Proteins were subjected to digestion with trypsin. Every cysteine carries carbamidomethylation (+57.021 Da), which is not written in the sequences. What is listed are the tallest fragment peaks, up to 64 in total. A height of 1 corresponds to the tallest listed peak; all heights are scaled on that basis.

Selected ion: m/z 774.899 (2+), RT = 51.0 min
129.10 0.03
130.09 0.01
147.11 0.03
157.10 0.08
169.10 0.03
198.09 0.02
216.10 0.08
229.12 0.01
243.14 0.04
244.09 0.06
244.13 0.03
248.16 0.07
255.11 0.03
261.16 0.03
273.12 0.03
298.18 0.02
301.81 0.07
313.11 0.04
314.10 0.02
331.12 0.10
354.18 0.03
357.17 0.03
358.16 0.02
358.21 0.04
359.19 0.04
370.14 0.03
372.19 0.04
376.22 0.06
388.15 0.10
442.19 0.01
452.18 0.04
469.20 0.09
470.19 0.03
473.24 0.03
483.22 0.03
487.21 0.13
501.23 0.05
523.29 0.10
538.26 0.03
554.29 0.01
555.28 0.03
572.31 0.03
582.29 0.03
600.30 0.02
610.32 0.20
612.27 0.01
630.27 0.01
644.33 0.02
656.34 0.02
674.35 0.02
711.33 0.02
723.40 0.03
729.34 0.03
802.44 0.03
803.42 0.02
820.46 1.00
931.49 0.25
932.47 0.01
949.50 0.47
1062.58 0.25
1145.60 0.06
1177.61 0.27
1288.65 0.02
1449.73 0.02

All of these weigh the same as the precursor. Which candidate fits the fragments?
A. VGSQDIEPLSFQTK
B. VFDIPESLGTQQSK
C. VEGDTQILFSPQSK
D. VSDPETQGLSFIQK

Best fit: A

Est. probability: 99%
Ions assigned: 129.10 a2; 130.09 y1-NH3; 147.11 y1; 157.10 b2; 198.09 int(SQ-H2O); 216.10 int(SQ); 229.12 int(DI); 244.09 int(QD); 244.13 b3; 248.16 y2; 255.11 int(GSQ-H2O); 273.12 int(GSQ); 298.18 int(PLS); 313.11 int(SQD-H2O); 331.12 int(SQD); 354.18 b4-H2O; 357.17 int(QDI); 358.16 int(DIE); 358.21 y3-H2O; 359.19 y3-NH3; 372.19 b4; 376.22 y3; 388.15 int(GSQD); 469.20 b5-H2O; 470.19 b5-NH3; 487.21 b5; 523.29 y4; 572.31 a6; 582.29 b6-H2O; 600.30 b6; 610.32 y5; 644.33 y11-H2O++; 674.35 int(PLSFQT); 711.33 b7-H2O; 723.40 y6; 729.34 b7; 802.44 y7-H2O; 820.46 y7; 931.49 y8-H2O; 932.47 y8-NH3; 949.50 y8; 1062.58 y9; 1177.61 y10; 1288.65 y11-NH3; 1449.73 y13